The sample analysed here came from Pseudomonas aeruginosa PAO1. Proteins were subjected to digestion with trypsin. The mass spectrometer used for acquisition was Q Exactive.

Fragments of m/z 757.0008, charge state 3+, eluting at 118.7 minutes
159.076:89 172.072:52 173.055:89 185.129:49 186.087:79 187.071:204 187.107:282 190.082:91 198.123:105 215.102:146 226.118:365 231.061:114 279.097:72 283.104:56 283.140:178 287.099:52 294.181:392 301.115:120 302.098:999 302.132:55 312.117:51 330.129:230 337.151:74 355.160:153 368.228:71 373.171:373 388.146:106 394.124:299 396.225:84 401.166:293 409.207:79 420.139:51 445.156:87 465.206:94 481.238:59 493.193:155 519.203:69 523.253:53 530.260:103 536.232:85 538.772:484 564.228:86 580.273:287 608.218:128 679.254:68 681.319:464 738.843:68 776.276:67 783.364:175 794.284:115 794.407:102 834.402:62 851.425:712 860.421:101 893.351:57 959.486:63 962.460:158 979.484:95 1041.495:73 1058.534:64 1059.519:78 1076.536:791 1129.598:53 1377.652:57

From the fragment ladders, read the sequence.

The precursor at m/z 757.0008 with charge 3+ has a neutral mass of 2267.981 Da.

y ions, from the C-terminus, starting at water plus a proton (19.018):
y2 294.181: +275.163 = a gap that could be F + K
y3 409.207: +115.026 = D
y4 523.253: +114.046 = N
y5 580.273: +57.020 = G
y6 681.319: +101.046 = T
y7 794.407: +113.088 = L/I
y8 851.425: +57.018 = G
y9 979.484: +128.059 = Q
y10 1076.536: +97.052 = P
MH+ - last y ion: 1192.45 = a gap (residues unknown)

The b series is read from the N-terminus and starts from a proton (1.007):
b(n) 187.071: +186.064 = a gap that could be W, or A + D, or E + G
b(n) 302.098: +115.027 = D
b(n) 401.166: +99.068 = V
b(n) 564.228: +163.062 = Y
b(n) 679.254: +115.026 = D
b(n) 794.284: +115.030 = D
b(n) 893.351: +99.067 = V

Between the cleavages of b 893.351 and y 1076.536, by the precursor mass: 300.11 = a gap that could be H + Y, or N + W

The steps fix <186.064>DVYDDV<300.11>PQGLTGND<275.163>, where a mass stands for residues that they leave open. L stands for leucine or isoleucine, which have the same mass.

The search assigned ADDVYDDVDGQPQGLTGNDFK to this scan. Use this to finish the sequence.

- AD: calculated 186.064, observed 186.064
- DGQ: calculated 300.107, observed 300.11
- FK: calculated 275.163, observed 275.163
Peptide mass: 2267.982 Da (calculated).

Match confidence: almost certain, 99%
Fragment assignments: 159.08 = a2 | 172.07 = int(GN) | 173.06 = int(DG) | 186.09 = int(GQ) | 187.07 = b2 | 187.11 = int(DV-CO) | 198.12 = int(QP-CO) | 215.10 = int(DV) | 226.12 = int(QP) | 231.06 = int(DD) | 279.10 = int(YD) | 283.14 = int(GQP) | 287.10 = int(GND) | 294.18 = y2 | 301.12 = int(DGQ) | 302.10 = b3 | 330.13 = int(DDV) | 373.17 = a4 | 388.15 = int(TGND) | 394.12 = int(YDD) | 396.23 = int(PQGL) | 401.17 = b4 | 409.21 = y3 | 445.16 = int(DDVD) | 481.24 = y9-H2O^2+ | 493.19 = int(DDVY) | 523.25 = y4 | 530.26 = y10-NH3^2+ | 536.23 = a5 | 538.77 = y10^2+ | 564.23 = b5 | 580.27 = y5 | 679.25 = b6 | 681.32 = y6 | 776.28 = b7-H2O | 794.28 = b7 | 794.41 = y7 | 834.40 = y8-NH3 | 851.43 = y8 | 893.35 = b8 | 962.46 = y9-NH3 | 979.48 = y9 | 1058.53 = y10-H2O | 1059.52 = y10-NH3 | 1076.54 = y10